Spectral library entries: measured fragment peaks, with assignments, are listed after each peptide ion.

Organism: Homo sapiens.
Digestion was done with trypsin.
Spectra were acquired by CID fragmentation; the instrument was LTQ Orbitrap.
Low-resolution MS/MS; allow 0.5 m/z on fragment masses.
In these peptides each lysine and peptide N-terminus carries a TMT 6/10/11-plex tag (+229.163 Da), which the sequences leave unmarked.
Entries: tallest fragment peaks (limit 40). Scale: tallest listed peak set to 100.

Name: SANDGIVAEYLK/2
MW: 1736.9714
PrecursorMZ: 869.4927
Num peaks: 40
376.2 19 y1
489.4 6 y2
502.2 9 b3
545.3 5
617.3 100 b4
618.3 10 b4 iso1
652.3 21 y3
674.4 18 b5
737.0 5
746.3 4
759.0 7
781.3 13 y4
787.3 23 b6
790.4 6
797.5 4
852.5 33 y5
860.6 23 precursor-H2O^2
886.3 15 b7
887.1 5 b7 iso1
939.9 4
951.6 20 y6
953.5 4
957.5 8 b8
1064.8 4 y7
1068.3 4 b9-H2O
1086.6 22 b9
1119.4 6
1121.7 94 y8
1122.7 20 y8 iso1
1219.4 4
1236.6 8 y9
1249.6 14 b10
1350.5 4 y10
1362.7 16 b11
1363.7 4 b11 iso1
1508.6 4
1579.7 14
1580.8 17
1582.7 6
1583.8 5
Confidence: almost certain

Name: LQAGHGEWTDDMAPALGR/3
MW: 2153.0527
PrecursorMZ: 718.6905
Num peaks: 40
354.5 19
368.5 15
397.2 29 b6^2
453.0 11
461.8 64 b7^2
471.1 13 b2
513.3 80 y5
514.3 10
532.1 8
532.8 10
540.8 25
554.8 21 b8^2
555.7 15
584.4 36 y6
596.3 32 b9-H2O^2
599.2 24
605.3 11 b9^2
653.9 18 b10-H2O^2
663.0 43 b10^2
698.3 8 y7-NH3
706.6 9
707.8 23
712.7 24 precursor-H2O^3
736.4 15 b5
737.3 13
772.3 12
786.0 42 b12^2
812.8 16 b13-NH3^2 or b13-H2O^2
821.6 100 b13^2
830.3 30 y8
831.2 12 y8 iso1
922.7 10
945.4 32 y9
946.3 13 y9 iso1
962.3 9 b16^2
1046.5 30 y10
1047.5 12 y10 iso1
1232.5 17 y11
1233.3 12
1361.7 9
Confidence: almost certain

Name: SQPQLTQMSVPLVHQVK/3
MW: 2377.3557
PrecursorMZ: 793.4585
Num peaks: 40
370.8 21 y4^2
376.2 25 y1
420.4 9 y5^2
433.9 23
442.9 18 b6^2
445.1 22 b2
475.3 32 y2
497.8 9
506.8 13 b7^2
525.3 53 y7^2 or b3-NH3
526.0 31
572.6 33 b8^2
575.1 11 y8^2
603.4 31 y3
604.4 9 y3 iso1
607.1 25
656.6 12 b10-H2O^2
670.3 16 b4
740.4 52 y4
741.6 23 y4 iso1
783.3 21 b5
784.4 14
787.8 9 precursor-H2O^3
839.6 9 y5
884.4 18 b6
888.4 14 b14^2
889.1 9
953.0 44 b15^2
1001.9 12
1002.5 19 b16^2
1012.6 9 b7
1049.6 100 y7
1050.6 56 y7 iso1
1051.7 16
1110.9 14
1212.6 10 b9-H2O
1311.7 14
1312.7 13
1329.7 34 b10
1330.6 27 b10 iso1
Confidence: almost certain

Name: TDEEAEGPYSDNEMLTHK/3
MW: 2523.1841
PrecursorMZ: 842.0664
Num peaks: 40
307.8 17 y3^2
376.1 62 y1
430.1 25 y5^2
446.3 32 b2
485.5 26
513.3 86 y2
514.1 23 y2 iso1
551.4 57 y7^2
614.4 95 y3
615.3 29 y3 iso1
704.2 18 b4
727.5 87 y4
775.3 39 b5
811.0 34 y12^2
811.8 18
824.9 38 b13-H2O^2
825.8 18
830.0 30
830.8 19
834.0 29 b13^2
835.1 24
836.3 51 precursor-H2O^3
858.4 39 y5
904.3 100 b6
905.3 61 b6 iso1
911.7 23
961.4 49 b7
962.2 48
988.5 25
1006.7 24 b16^2
1040.1 20 y16^2
1066.2 28
1183.9 56
1184.9 19
1221.5 38 b9
1222.5 46
1308.4 18 b10
1423.5 22 b11
1424.5 28
1667.7 18
Confidence: almost certain